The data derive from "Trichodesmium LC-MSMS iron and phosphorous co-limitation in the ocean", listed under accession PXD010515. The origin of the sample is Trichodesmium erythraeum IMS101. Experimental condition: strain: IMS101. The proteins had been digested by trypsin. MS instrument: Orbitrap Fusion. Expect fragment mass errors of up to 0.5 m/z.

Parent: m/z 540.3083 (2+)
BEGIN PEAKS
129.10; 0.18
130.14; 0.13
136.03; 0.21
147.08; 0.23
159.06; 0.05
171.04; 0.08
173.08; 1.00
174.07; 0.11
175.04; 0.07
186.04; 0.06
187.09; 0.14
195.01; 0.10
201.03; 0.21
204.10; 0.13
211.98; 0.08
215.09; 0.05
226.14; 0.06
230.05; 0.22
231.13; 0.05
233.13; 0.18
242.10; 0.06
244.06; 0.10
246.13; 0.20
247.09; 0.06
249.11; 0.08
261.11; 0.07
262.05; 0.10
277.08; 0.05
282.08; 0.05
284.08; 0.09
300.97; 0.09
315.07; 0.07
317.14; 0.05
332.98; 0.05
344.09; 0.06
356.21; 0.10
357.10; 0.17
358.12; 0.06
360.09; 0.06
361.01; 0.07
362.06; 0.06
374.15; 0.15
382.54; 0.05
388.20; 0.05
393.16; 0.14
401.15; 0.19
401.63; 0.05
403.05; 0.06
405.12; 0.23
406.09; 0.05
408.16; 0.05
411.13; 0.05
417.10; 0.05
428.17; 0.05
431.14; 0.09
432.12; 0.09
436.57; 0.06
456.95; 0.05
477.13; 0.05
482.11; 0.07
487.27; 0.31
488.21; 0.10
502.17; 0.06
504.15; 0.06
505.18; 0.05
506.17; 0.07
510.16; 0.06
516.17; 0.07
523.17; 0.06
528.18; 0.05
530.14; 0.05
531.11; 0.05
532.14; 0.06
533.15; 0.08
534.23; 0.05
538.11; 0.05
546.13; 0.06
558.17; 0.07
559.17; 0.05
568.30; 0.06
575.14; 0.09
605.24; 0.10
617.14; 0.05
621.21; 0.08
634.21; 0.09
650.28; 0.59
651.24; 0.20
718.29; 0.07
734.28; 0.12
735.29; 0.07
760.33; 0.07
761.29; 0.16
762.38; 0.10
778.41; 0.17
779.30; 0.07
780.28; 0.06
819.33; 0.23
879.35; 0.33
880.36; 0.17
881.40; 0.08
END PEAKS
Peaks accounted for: y(1) +K 147.08, y(2) +V 246.13, y(3) +Q 374.15, y(4) +L 487.27, y(4)^2 244.06, y(5) +Y 650.28, y(6) +Q 778.41, y(7) +T 879.35, b(2) +SL 201.03, y(1)-18 129.10, y(3)-18 356.21, y(3)-17 357.10, b(3)-18 284.08, b(5)-18 575.14, a(2) 173.08, immonium Y 136.03, y(3)-17 isotope 358.12, y(4) isotope 488.21, y(5) isotope 651.24, y(6) isotope 779.30, y(7) isotope 880.36
Peptide: SLTQYLQVK
Certainty: 0.99
PTMs: none | Elemental formula: C49H82N12O15 | Intensity explained: 43% | Protein match: DRTGG (Tery_2747, Q110Z4) | Protein positions: 99-107 | Protein's organism: Trichodesmium erythraeum | Observed mass: 1078.602 Da | Order not shown by the fragments: S1-L2